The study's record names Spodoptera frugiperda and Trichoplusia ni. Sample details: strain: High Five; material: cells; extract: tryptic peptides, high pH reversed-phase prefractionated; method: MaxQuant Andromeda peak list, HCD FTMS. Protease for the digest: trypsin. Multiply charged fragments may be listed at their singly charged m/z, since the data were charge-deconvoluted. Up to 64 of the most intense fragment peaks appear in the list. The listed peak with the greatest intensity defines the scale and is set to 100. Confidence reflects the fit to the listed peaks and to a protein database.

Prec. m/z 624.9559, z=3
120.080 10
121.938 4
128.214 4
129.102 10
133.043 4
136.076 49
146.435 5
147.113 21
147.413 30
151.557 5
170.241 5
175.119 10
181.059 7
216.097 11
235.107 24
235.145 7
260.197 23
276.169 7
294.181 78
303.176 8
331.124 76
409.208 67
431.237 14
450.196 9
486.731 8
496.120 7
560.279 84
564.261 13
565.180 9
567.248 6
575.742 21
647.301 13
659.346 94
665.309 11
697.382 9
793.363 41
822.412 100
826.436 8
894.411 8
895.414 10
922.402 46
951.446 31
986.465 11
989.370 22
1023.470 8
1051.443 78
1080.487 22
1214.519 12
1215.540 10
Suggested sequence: FREMTQEEYVEQQR (99%)
Precursor mass error: -0.7 ppm; Measured neutral mass: 1871.846 Da; Order not fixed by the main ion series: F1-M4
Explained peaks: y1 = 175.119, y2 = 303.176, y3 = 431.237, y4 = 560.279, y5 = 659.346, y6 = 822.412, y7 = 951.446, y8 = 1080.487, b4 = 564.261, b5 = 665.309, b6 = 793.363, b7 = 922.402, b8 = 1051.443, b9 = 1214.519, b5-H2O = 647.301, a7 = 894.411, F immonium = 120.080, Y immonium = 136.076